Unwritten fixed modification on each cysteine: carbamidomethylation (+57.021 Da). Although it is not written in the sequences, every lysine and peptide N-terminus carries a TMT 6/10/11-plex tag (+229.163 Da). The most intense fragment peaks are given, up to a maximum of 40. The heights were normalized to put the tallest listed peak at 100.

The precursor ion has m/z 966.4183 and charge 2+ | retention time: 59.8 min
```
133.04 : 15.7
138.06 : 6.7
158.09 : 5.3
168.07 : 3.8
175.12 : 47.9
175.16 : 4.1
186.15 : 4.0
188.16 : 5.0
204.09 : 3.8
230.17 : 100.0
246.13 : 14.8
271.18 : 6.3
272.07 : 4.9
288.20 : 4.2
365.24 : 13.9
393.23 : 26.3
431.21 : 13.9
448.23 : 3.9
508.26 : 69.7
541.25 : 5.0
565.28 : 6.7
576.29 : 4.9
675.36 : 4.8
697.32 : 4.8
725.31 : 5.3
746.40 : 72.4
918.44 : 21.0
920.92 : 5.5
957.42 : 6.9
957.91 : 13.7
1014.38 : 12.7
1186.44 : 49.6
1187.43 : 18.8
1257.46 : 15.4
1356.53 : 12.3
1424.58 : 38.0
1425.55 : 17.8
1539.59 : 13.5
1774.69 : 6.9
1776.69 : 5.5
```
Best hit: YDGCCEGDAVQCIR (prob. 99%)
Modifications: only the fixed ones
Calculated monoisotopic mass: 1930.8175 Da
Mass error: +2.4 ppm
Explained intensity: 84%
Protein match: Albumin domain-containing protein (AFM, A0ABI7XFI2)
Stretches of unproven order: C5-E6
Peak identities: tag ion = 230.17 | y(6) = 746.40 | b(2) = 508.26 | b(8) = 1186.44 | y(1) = 175.12 | y(12) = 1424.58 | b(1) = 393.23 | y(8) = 918.44 | imm C(cam) = 133.04 | b(9) = 1257.46 | y(7)^2+ = 431.21 | a(1) = 365.24 | parent-NH3^2+ = 957.91 | y(13) = 1539.59 | b(6) = 1014.38 | b(10) = 1356.53 | parent-H2O^2+ = 957.42 | b(3) = 565.28 | y(2)-NH3 = 271.18 | y(1)-NH3 = 158.09 | b(4) = 725.31 | y(4) = 576.29 | y(5) = 675.36 | y(2) = 288.20 | y(3) = 448.23

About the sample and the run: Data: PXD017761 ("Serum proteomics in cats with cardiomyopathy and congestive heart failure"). The sample is from Felis catus. Sample details: material: serum. The proteins had been digested by trypsin. Mass spectrometer used: Q Exactive.